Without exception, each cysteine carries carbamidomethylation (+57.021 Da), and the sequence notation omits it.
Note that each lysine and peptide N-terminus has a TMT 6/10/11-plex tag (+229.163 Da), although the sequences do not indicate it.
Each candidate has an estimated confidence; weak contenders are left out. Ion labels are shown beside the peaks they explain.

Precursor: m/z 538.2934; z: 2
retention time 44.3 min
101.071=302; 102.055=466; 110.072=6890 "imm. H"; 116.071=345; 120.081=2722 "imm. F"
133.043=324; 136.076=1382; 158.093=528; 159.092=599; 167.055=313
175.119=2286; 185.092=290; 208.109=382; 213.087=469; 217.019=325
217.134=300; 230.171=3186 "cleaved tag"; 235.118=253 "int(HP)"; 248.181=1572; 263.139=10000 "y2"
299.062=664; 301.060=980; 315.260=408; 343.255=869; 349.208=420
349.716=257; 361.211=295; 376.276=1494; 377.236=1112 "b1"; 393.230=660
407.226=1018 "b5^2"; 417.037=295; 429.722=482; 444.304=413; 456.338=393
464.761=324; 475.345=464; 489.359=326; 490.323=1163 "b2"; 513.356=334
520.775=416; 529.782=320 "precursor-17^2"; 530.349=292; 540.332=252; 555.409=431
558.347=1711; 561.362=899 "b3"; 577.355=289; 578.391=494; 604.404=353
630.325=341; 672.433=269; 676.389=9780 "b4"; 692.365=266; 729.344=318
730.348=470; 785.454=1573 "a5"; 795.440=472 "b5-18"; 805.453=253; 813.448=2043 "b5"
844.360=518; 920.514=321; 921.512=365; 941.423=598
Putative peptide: FLADHPF, probability 85%; else other, probability 15%
Molecular formula: C50[13C]4H75N10[15N]O12
Calculated mass: 1074.5701 Da
Share of listed intensity explained: 61%
Cleavages seen: 5 of 6
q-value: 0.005
Species: Rattus norvegicus
Precursor neutral mass: 1074.572 Da

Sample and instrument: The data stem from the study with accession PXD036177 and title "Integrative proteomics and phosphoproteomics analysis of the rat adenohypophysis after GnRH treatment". The sample is from Rattus norvegicus. The sample: material: adenohypophysis; multiplexed conditions: negative control and GnRH (gonadorelin) treated. The protein sample was treated with trypsin for digestion. Instrument and fragmentation method: Q Exactive HF, HCD.